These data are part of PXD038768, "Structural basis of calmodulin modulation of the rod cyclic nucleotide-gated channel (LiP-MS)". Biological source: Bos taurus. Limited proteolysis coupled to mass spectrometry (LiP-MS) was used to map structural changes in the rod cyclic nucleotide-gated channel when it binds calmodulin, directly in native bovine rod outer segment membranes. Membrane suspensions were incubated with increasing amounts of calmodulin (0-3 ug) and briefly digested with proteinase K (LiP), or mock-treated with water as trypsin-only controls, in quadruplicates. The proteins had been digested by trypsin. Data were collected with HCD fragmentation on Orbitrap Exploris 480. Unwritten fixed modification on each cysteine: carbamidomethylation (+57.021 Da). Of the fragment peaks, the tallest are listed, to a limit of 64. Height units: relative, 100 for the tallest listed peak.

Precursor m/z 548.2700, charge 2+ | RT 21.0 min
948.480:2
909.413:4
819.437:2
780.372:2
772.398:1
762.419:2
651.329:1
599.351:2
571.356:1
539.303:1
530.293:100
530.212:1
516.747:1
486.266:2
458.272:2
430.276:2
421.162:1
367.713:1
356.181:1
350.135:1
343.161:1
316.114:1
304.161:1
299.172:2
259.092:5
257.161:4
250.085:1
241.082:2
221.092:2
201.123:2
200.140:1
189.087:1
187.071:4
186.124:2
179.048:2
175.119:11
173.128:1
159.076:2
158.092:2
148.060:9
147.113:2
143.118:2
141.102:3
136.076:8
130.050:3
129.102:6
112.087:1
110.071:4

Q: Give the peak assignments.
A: {"y1-18": 130.05, "immonium Y": 136.08, "y1": 148.06, "y2-18": 259.09, "y3-18": 316.11, "a4": 458.27, "b4": 486.27, "a5": 571.36, "b5": 599.35, "b6": 762.42, "b7": 819.44, "b8": 948.48}

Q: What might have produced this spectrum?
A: KKNDIYGEE, very strong, 99%

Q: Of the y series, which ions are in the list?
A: y1.

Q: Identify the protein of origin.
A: Rab GDP dissociation inhibitor beta (GDI2, P50397), residues 437 to 445.

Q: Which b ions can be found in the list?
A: b4, b5, b6, b7 and b8.